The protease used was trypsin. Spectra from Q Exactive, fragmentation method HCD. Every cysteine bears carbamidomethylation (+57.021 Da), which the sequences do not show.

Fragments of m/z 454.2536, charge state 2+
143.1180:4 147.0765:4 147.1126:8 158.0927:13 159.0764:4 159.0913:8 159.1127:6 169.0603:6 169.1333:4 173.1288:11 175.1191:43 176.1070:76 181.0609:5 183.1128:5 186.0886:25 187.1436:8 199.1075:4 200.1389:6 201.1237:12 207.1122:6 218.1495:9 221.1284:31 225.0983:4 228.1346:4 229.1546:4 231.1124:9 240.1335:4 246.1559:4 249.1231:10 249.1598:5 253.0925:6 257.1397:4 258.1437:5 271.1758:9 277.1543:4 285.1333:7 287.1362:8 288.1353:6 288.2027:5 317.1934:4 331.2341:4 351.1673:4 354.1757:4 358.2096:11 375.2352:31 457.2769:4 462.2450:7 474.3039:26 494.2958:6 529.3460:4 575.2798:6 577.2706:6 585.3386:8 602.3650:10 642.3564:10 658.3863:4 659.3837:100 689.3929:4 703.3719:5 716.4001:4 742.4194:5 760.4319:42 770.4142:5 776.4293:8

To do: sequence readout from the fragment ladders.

The neutral mass of the precursor (m/z 454.2536, 2+) is 906.493 Da.

Take water plus a proton (19.018) as the start and read the y series from the C-terminus:
y1 175.1191: +156.1013 = R
y2 288.2027: +113.0836 = L/I
y3 375.2352: +87.0325 = S
y4 474.3039: +99.0687 = V
y5 602.3650: +128.0611 = Q
y6 659.3837: +57.0187 = G
y7 760.4319: +101.0482 = T
Last y ion to whole peptide (MH+): 147.07 = F

The sequence assigned to this spectrum is FTGQVSIR, and its computed mass is 906.492 Da. Caveat: nothing in these steps tells L from I.

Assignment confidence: confident
Labelled peaks: y1-NH3 at 158.0927 | internal TG at 159.0764 | internal SI-CO at 173.1288 | y1 at 175.1191 | internal SI-H2O at 183.1128 | internal GQ at 186.0886 | internal QV-CO at 200.1389 | internal SI at 201.1237 | a2 at 221.1284 | internal QV at 228.1346 | b2-H2O at 231.1124 | b2 at 249.1231 | y2-NH3 at 271.1758 | internal TGQ at 287.1362 | b3-H2O at 288.1353 | y2 at 288.2027 | y3-NH3 at 358.2096 | y3 at 375.2352 | y4-NH3 at 457.2769 | y4 at 474.3039 | y5-NH3 at 585.3386 | y5 at 602.3650 | y6-NH3 at 642.3564 | y6 at 659.3837 | y7-H2O at 742.4194 | y7 at 760.4319